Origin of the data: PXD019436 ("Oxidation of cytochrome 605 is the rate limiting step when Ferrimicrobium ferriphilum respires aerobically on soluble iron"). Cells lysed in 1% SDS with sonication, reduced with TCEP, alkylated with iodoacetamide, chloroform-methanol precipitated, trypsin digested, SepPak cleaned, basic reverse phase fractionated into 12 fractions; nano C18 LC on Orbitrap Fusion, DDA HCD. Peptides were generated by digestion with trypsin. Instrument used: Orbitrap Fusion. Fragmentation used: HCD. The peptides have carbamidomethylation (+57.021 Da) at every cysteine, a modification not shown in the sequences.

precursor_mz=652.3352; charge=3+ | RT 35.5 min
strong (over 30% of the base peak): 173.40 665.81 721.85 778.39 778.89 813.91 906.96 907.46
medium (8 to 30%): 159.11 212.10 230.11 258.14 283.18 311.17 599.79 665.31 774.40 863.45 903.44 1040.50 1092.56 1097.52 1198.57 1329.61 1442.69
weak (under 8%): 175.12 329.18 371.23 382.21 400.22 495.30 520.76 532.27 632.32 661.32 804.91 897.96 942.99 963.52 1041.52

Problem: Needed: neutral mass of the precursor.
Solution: 1953.984 Da, which is the difference m/z − 1.00728 multiplied by 3.

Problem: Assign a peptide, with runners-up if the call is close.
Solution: AASVAILMTGHELEEIDR
Estimated confidence: 99%

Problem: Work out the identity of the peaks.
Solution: y1 at 175.12, b3-H2O at 212.10, b3 at 230.11, int ASV at 258.14, b4-H2O at 311.17, b4 at 329.18, int SVAI at 371.23, b5-H2O at 382.21, b5 at 400.22, b6-H2O at 495.30, y8++ at 520.76, y4 at 532.27, y10++ at 599.79, y5 at 661.32, y11++ at 665.31, y11++ M+1 at 665.81, y12++ at 721.85, y6 at 774.40, y13++ at 778.39, y13++ M+1 at 778.89, y14-H2O++ at 804.91, y14++ at 813.91, y15++ at 863.45, y16-H2O++ at 897.96, y7 at 903.44, y16++ at 906.96, y16++ M+1 at 907.46, y8 at 1040.50, y9 at 1097.52, y10 at 1198.57, y11 at 1329.61, y12 at 1442.69